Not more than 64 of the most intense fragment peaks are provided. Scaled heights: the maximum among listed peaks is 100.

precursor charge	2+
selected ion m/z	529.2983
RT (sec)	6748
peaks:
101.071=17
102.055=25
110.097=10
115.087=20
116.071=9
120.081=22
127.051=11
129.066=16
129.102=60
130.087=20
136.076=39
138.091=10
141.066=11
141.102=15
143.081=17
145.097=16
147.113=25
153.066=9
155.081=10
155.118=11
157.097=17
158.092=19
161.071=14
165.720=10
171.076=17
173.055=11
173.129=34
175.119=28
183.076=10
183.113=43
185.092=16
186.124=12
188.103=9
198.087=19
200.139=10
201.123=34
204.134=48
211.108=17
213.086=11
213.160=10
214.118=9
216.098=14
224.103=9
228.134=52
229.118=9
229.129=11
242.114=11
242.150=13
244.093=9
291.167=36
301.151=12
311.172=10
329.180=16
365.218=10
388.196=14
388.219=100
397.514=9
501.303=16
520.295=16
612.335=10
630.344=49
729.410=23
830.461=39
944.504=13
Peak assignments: y4 at 388.219; y1-H2O at 129.102; b2 at 228.134; y6 at 630.344; y2 at 204.134; TV-H2O internal at 183.113; y8 at 830.461; y3 at 291.167; TV-CO internal at 173.129; TV internal at 201.123; y1 at 147.113; imm(E) at 102.055; y7 at 729.410; y1-NH3 at 130.087; NT-H2O internal at 198.087; b2-NH3 at 211.108; PS-CO internal at 157.097; parent-H2O 2+ at 520.295; y5 at 501.303; PS internal at 185.092; b3 at 329.180; NT internal at 216.098; y5-H2O 2+ at 242.150; y9 at 944.504; y2-H2O at 186.124; PSG internal at 242.114; b3-H2O at 311.172; y6-H2O at 612.335; a2 at 200.139; VE internal at 229.118; PSG-H2O internal at 224.103; NT-CO internal at 188.103
Peptide: INTVELPSGK - firm
Formula: C46H80N12O16
Calculated mass: 1056.5815 Da
Explained intensity: 65%
Backbone bonds with an ion: 9 of 9
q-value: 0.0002
Measured neutral mass: 1056.582 Da
Order not shown by the fragments: none

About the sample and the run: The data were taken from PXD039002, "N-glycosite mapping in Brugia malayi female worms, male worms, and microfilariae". Source species: Brugia malayi. Worm lysis in SDS/DTT, FASP trypsin digestion, optional Fbs1-GYR N-glycopeptide enrichment, PNGase F deglycosylation in 18O water; nanoLC C18 (Aurora 25 cm) 180 min gradient, Q Exactive, top-10 stepped-energy HCD, technical triplicates. Experimental condition: material: whole worms; time: adult male; treatment: PNGase F deglycosylation in 18O water; extract: total tryptic peptides (no enrichment). Protein digestion was performed with trypsin. MS/MS acquired on Q Exactive.